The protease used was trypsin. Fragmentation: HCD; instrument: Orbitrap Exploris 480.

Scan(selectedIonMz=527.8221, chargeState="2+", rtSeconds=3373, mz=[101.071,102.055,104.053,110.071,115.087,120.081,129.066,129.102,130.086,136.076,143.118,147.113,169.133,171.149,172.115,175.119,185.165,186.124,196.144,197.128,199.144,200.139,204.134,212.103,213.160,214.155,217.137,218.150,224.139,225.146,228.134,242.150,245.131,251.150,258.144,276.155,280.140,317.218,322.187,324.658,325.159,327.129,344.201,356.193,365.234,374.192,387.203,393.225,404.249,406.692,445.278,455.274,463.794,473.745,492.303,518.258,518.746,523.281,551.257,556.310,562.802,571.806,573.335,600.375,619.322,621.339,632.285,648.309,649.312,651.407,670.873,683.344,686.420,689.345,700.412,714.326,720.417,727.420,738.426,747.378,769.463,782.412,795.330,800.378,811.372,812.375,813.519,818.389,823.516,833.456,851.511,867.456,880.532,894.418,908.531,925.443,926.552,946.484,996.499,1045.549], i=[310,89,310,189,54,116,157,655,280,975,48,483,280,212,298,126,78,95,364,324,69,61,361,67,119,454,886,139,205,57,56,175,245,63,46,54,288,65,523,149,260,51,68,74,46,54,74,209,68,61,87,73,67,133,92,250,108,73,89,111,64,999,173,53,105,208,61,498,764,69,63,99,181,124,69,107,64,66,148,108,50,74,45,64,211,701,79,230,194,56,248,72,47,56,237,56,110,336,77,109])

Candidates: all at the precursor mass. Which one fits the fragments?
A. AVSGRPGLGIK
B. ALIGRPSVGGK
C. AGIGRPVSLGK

C
Series b and y, matched ions: 6 for A, 6 for B and 13 for C.

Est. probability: 99%
Peak assignments:
  101.071 a2
  129.066 b2
  129.102 y1-H2O
  130.086 y1-NH3
  147.113 y1
  186.124 y2-H2O
  204.134 y2
  214.155 a3
  224.139 b3-H2O
  242.150 b3
  317.218 y3
  404.249 y4
  455.274 b5
  463.794 y9^2
  492.303 y10^2
  600.375 y6
  720.417 b8-H2O
  738.426 b8
  823.516 a9
  851.511 b9
  880.532 a10
  908.531 b10